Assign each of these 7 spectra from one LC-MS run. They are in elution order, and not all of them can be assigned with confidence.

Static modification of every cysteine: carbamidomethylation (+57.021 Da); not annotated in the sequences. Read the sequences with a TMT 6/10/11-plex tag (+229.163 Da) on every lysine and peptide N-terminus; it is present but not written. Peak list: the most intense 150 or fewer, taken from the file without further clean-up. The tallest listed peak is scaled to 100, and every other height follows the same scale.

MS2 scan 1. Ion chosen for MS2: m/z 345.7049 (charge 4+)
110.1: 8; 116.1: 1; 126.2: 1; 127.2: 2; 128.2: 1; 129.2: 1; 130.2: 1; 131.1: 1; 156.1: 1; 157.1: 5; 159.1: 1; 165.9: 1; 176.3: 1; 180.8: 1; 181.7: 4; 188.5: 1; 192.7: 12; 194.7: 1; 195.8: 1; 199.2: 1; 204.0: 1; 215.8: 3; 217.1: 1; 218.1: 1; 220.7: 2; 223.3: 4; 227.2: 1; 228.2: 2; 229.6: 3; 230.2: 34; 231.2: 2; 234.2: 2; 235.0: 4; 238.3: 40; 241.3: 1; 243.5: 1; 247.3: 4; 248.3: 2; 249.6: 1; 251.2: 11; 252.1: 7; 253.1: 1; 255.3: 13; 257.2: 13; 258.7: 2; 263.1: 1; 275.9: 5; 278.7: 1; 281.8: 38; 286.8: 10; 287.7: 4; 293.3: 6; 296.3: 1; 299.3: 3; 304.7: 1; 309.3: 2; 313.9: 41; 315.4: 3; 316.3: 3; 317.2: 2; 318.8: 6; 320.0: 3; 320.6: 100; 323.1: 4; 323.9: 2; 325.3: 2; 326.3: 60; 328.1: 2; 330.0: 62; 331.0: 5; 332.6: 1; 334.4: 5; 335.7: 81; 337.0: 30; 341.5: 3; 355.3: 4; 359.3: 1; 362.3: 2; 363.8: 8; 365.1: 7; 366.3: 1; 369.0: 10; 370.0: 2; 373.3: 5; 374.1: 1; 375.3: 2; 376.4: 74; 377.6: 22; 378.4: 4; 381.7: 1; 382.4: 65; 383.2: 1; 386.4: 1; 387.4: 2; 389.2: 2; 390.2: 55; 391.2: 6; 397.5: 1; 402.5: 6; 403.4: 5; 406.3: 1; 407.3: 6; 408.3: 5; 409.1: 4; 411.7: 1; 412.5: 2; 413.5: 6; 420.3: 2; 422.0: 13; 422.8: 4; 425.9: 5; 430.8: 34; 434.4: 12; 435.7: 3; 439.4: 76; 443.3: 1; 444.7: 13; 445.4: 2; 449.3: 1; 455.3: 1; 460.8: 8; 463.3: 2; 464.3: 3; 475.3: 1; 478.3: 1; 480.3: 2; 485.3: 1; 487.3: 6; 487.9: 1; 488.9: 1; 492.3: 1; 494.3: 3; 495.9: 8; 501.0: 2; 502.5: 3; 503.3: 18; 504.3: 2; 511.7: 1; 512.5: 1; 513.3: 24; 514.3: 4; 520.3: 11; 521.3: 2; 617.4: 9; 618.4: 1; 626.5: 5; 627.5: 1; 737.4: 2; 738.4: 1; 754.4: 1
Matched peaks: b6^3 335.7 | y5^2 439.4 | y1 376.4 | y4^2 382.4 | b1 390.2 | y3^2 313.9 | y2 513.3 | b2 503.3 | y4^3 255.3 | y2^2 257.2 | b5^2 434.4 | b4-H2O^2 369.0 | b3 617.4 | y6^2 495.9 | Imm-H 110.1 | b1 13C 391.2 | y3 626.5 | y2 13C 514.3 | a1 362.3 | b2 13C 504.3 | b3 13C 618.4 | y3 13C 627.5
Sequences that fit:
1. CINHLHK [99%]
Modifications: only the fixed ones

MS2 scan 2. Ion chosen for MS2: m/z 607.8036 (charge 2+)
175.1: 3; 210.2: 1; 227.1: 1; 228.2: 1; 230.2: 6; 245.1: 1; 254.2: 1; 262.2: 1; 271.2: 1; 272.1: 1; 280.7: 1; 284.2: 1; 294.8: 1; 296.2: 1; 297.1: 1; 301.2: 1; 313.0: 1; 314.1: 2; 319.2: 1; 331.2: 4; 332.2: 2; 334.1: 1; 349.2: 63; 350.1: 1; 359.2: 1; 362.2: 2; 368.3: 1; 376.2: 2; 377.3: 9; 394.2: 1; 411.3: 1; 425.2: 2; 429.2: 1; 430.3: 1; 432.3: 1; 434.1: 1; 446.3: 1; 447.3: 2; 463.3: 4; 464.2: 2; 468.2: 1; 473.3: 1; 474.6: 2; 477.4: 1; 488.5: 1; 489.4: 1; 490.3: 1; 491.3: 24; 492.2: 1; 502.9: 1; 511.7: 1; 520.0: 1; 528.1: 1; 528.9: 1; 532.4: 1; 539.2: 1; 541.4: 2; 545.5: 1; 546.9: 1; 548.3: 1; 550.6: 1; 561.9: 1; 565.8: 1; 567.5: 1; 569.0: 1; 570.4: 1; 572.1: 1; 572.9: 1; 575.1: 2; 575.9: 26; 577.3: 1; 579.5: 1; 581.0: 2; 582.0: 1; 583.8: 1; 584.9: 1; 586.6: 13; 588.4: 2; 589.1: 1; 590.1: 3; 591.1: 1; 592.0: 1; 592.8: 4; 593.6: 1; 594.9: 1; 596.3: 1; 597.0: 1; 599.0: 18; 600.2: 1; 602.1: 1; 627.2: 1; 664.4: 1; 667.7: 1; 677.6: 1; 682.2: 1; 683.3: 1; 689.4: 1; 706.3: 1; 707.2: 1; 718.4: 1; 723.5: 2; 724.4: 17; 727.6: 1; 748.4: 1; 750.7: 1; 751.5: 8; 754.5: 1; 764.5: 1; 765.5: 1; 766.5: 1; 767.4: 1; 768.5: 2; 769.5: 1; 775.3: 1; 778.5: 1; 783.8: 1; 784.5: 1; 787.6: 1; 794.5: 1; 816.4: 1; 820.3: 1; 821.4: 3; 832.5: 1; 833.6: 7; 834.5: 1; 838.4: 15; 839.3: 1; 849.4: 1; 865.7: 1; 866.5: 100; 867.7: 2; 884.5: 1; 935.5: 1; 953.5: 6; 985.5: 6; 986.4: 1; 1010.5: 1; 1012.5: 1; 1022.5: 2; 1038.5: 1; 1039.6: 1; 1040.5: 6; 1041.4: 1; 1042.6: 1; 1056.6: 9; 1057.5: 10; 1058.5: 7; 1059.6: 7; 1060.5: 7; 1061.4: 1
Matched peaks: b5 866.5 | y3 349.2 | b2 491.3 | precursor-H2O^2 599.0 | y6 724.4 | y7 838.4 | b1 377.3 | b4 751.5 | b6 953.5 | b7 1040.5 | y3-H2O 331.2 | a2 463.3 | y7-NH3 821.4 | y1 175.1 | y4-NH3 447.3 | b7-H2O 1022.5 | b5 13C 867.7 | a4 723.5 | y7 13C 839.3 | y3 13C 350.1 | b2 13C 492.2 | b7 13C 1041.4
Sequences that fit:
1. FNPYDSSR [99%]
Modifications: only the fixed ones

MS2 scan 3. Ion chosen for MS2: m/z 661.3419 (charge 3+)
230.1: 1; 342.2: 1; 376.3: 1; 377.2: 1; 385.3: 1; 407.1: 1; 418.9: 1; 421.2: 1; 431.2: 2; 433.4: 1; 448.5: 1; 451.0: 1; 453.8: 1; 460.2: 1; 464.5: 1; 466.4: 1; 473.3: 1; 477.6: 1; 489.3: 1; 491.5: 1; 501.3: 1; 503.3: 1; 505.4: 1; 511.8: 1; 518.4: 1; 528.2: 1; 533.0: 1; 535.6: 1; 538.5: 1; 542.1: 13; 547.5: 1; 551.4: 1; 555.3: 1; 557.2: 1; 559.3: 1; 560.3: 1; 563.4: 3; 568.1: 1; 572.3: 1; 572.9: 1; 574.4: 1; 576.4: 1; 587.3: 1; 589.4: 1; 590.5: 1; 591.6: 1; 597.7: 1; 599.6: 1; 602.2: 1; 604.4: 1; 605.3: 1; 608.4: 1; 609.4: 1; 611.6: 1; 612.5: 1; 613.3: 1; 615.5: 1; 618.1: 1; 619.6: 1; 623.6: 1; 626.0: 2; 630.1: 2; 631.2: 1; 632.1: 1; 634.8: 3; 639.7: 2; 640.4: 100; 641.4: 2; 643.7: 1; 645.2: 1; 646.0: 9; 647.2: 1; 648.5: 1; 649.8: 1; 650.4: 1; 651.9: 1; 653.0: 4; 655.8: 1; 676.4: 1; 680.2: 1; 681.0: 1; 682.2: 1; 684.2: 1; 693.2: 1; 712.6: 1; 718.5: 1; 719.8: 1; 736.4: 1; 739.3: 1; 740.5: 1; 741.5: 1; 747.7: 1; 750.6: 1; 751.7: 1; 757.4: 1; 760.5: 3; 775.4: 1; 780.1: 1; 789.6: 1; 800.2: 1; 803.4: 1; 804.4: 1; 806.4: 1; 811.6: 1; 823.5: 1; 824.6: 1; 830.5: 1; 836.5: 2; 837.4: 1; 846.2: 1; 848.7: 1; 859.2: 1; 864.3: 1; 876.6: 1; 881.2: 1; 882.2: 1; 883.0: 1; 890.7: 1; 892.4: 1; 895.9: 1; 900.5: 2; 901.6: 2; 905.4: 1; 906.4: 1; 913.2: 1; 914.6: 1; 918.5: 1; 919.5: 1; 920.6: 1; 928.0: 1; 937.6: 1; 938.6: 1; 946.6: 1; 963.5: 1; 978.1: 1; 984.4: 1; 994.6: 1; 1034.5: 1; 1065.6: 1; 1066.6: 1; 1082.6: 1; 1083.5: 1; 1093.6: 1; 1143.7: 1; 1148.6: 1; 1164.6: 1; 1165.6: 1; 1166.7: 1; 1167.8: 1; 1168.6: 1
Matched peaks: b8^2 542.1 | y7 900.5
Sequences that fit:
1. GGRPNELEPPM(+15.99)PTWR [60%]

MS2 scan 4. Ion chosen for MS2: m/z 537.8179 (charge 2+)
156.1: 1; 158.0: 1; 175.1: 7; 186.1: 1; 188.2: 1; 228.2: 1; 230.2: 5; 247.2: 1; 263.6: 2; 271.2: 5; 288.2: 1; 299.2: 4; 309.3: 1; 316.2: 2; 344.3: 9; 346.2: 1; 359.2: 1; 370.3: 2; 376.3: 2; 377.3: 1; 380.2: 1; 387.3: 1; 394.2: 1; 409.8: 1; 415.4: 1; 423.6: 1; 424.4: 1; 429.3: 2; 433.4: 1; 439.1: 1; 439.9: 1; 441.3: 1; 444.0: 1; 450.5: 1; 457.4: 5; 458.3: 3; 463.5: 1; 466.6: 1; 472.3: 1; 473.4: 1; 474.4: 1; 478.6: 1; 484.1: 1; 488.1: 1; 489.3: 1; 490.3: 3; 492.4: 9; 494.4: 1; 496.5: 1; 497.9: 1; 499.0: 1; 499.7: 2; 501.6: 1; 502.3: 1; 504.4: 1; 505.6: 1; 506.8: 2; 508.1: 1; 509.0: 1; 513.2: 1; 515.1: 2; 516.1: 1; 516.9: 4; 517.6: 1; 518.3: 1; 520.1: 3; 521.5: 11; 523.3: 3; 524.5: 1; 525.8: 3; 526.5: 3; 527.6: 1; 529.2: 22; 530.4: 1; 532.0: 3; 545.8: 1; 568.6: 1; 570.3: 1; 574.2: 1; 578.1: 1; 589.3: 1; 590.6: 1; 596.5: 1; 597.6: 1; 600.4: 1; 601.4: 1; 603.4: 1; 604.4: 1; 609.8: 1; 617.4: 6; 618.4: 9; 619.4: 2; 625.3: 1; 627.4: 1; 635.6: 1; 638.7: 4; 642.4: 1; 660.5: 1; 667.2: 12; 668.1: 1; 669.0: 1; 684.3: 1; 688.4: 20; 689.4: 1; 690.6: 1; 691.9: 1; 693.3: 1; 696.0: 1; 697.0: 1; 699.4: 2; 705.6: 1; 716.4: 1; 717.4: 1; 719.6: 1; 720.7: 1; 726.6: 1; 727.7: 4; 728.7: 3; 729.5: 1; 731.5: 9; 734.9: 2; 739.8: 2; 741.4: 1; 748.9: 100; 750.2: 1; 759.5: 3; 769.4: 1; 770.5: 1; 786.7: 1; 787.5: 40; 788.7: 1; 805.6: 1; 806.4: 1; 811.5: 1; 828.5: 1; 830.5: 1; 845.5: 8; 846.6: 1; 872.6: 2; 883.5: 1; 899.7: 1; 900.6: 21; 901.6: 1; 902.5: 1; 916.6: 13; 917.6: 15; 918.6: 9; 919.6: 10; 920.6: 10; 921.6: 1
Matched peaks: b5 787.5 | precursor-H2O^2 529.2 | b6 900.6 | b4 688.4 | b1 344.3 | y5 618.4 | y6 731.5 | y1 175.1 | b3 617.4 | y2-NH3 271.2 | b2 457.4 | a5 759.5 | a2 429.3 | y5 13C 619.4 | b4 13C 689.4 | b6 13C 901.6 | b5 13C 788.7
Sequences that fit:
1. NICAVLR [99%]
Modifications: only the fixed ones

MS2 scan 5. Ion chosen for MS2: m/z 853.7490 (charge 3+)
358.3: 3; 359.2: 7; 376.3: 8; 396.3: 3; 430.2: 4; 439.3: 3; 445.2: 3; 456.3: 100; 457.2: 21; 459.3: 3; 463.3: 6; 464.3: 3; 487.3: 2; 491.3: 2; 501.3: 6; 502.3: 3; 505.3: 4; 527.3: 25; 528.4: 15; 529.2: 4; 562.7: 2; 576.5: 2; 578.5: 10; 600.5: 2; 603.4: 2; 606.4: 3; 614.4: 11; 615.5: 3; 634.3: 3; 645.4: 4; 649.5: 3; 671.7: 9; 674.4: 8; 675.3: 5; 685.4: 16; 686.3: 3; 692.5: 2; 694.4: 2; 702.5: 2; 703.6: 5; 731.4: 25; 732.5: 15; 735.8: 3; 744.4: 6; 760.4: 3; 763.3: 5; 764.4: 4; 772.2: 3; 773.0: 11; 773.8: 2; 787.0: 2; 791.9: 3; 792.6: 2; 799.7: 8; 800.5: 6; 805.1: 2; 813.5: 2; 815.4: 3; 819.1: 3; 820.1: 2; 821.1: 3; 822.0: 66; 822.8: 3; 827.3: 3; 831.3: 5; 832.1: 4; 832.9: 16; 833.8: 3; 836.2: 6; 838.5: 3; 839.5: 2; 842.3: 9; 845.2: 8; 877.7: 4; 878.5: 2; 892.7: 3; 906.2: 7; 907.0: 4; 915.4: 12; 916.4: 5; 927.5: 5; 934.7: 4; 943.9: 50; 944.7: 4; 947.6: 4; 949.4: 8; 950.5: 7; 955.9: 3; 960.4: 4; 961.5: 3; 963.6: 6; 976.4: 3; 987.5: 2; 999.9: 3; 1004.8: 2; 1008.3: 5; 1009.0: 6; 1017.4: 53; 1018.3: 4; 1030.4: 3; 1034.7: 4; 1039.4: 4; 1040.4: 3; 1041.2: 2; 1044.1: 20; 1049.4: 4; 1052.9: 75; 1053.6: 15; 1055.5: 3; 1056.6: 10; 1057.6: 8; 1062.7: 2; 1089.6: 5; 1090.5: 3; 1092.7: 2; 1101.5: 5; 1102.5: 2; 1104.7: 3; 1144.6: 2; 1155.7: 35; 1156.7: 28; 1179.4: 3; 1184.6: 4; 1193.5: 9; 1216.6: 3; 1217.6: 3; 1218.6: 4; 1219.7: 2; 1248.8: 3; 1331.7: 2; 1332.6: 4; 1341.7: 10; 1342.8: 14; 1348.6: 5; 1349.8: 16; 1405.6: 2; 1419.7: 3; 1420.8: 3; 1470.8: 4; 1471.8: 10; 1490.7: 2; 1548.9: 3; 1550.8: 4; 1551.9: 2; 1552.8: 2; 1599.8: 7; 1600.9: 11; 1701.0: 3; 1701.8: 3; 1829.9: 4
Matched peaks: y4 456.3 | b17^2 1052.9 | b16^2 1017.4 | b15^2 943.9 | b9 1155.7 | b9 13C 1156.7 | y5 527.3 | y7 731.4 | y4 13C 457.2 | b5 685.4 | y7 13C 732.5 | b14^2 915.4 | b4 614.4 | b9^2 578.5 | b10 1341.7 | b8 1056.6 | y8-NH3 or b13-H2O^2 842.3 | b10^2 671.7 | b20^2 1193.5 | y6 674.4 | b8 13C 1057.6 | b12 1599.8 | b3 501.3 | b7 927.5 | y10 1089.6 | b11 1470.8 | y11 1218.6 | y9 960.4 | y10 13C 1090.5 | b4 13C 615.5 | y9 13C 961.5 | b5 13C 686.3 | y4-NH3 439.3 | b3 13C 502.3 | y11 13C 1219.7
Sequences that fit:
1. EAALANQEVWEETQGM(+15.99)APPSR [99%]
Modifications: oxidation on M16

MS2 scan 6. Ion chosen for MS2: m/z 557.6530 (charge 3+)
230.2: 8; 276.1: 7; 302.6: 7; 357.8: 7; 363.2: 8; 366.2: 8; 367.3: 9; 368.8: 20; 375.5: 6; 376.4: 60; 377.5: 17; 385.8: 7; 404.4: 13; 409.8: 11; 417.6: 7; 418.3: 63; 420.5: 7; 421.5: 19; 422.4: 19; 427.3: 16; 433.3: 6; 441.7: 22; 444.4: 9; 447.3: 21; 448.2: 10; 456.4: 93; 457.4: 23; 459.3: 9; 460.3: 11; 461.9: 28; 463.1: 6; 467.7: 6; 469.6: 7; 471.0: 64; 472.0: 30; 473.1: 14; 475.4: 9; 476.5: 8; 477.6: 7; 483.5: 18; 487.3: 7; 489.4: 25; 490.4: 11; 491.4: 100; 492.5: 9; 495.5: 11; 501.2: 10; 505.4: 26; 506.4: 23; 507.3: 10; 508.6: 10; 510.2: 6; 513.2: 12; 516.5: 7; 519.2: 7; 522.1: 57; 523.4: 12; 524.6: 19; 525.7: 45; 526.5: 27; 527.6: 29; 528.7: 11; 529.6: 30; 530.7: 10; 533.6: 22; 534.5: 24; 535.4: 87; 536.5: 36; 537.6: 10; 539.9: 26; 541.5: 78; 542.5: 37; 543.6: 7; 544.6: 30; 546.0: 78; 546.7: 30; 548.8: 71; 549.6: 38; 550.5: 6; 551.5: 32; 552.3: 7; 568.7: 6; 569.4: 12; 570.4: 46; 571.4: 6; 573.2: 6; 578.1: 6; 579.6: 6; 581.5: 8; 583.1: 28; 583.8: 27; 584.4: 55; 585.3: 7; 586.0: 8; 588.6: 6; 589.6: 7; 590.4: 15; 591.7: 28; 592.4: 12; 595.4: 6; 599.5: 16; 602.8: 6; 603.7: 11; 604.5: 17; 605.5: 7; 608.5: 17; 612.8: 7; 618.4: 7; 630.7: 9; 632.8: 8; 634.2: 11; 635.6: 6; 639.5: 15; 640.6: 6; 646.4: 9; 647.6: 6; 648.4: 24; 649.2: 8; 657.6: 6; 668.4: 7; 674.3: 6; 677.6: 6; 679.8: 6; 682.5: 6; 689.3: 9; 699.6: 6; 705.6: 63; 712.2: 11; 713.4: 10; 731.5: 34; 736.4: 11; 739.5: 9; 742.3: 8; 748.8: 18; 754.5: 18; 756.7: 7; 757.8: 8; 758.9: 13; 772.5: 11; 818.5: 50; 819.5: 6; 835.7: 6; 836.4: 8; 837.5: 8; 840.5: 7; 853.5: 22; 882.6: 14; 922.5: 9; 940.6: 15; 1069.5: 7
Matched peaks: y4 456.4 | b9-H2O^2 535.4 | b8^2 471.0 | b7-H2O^2 418.3 | y5 584.4 | y7 818.5 | b4 570.4 | y6 731.5 | y10^2 551.5 | b9^2 544.6 | y4 13C 457.4 | b7 853.5 | b3 483.5 | b6 754.5 | b10^2 608.5 | b7^2 427.3 | a5 639.5 | b8 940.6 | b6-H2O 736.4 | y7^2 409.8 | y8^2 459.3 | y5 13C 585.3 | y7 13C 819.5 | b4 13C 571.4
Sequences that fit:
1. GPVSPSVSFQPLAR [90%]
Modifications: only the fixed ones

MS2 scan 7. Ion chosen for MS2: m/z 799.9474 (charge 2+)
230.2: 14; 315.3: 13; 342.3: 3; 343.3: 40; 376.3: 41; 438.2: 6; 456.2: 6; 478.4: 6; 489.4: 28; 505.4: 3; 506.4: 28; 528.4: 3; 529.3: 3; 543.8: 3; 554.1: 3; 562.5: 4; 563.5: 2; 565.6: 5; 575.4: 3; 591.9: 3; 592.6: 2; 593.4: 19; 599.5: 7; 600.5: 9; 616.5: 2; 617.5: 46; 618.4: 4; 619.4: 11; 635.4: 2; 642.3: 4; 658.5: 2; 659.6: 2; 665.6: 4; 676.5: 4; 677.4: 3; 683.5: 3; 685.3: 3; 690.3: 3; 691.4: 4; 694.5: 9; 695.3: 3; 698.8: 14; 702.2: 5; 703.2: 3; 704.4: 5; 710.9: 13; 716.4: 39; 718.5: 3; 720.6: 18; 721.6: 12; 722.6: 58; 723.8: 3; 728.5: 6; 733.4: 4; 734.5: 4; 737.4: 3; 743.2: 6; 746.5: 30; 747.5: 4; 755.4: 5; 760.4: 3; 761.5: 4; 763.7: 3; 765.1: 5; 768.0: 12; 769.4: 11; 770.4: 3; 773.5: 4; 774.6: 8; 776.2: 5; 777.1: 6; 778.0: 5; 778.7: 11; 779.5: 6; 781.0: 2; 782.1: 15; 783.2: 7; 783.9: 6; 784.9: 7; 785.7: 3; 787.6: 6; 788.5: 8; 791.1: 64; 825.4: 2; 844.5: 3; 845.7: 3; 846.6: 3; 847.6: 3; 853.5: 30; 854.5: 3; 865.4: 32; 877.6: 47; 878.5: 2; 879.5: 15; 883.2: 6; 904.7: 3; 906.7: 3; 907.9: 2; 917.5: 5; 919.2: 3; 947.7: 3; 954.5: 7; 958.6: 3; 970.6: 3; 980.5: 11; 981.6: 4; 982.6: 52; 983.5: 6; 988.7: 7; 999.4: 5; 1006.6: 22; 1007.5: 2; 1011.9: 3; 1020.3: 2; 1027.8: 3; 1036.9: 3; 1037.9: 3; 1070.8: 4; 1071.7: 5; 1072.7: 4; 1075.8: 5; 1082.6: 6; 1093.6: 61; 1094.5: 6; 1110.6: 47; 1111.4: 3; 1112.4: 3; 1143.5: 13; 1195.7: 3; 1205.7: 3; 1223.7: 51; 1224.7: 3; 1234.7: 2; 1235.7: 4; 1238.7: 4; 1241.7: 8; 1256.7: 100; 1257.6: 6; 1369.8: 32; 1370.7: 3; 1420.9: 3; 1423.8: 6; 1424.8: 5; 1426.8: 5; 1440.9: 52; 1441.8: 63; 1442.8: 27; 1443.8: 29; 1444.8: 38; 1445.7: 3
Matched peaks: y8 1256.7 | precursor-H2O^2 791.1 | y7 1093.6 | b4 722.6 | b6 982.6 | b8 1223.7 | b7 1110.6 | y5 877.6 | y3 617.5 | y1 376.3 | b1 343.3 | y4 746.5 | b5 853.5 | b2 506.4 | y2 489.4 | y6 1006.6 | b3 593.4 | a1 315.3 | y3-NH3 600.5 | a4 694.5 | y3-H2O 599.5 | y6-H2O 988.7 | a2 478.4 | y7 13C 1094.5 | y4-H2O 728.5 | b6 13C 983.5 | y8 13C 1257.6 | b4-H2O 704.4 | y3 13C 618.4 | y4 13C 747.5 | y8-H2O 1238.7 | b7 13C 1111.4 | b5 13C 854.5 | b8-H2O 1205.7 | b8 13C 1224.7 | b3-H2O 575.4 | y5 13C 878.5 | y6 13C 1007.5
Sequences that fit:
1. LYSEMEQLK [99%]
Modifications: only the fixed ones

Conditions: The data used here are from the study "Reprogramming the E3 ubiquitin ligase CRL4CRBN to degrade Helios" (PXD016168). This one is from Homo sapiens. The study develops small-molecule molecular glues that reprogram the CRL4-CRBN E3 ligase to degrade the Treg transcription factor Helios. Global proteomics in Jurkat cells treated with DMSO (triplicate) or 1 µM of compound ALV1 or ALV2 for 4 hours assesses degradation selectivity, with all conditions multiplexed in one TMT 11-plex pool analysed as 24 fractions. Sample details: run type: fraction series; strain: Jurkat; material: cells; health: T-cell acute lymphoblastic leukemia cell line; time: 4 hours; tmt channels: vehicle (DMSO) x3, ALV1 1 µM, ALV2 1 µM; fraction: 22. The proteins underwent trypsin digestion. Mass spectrometer Orbitrap Fusion Lumos, fragmentation CID. Fragments were measured at unit resolution, so match them within 0.5 m/z.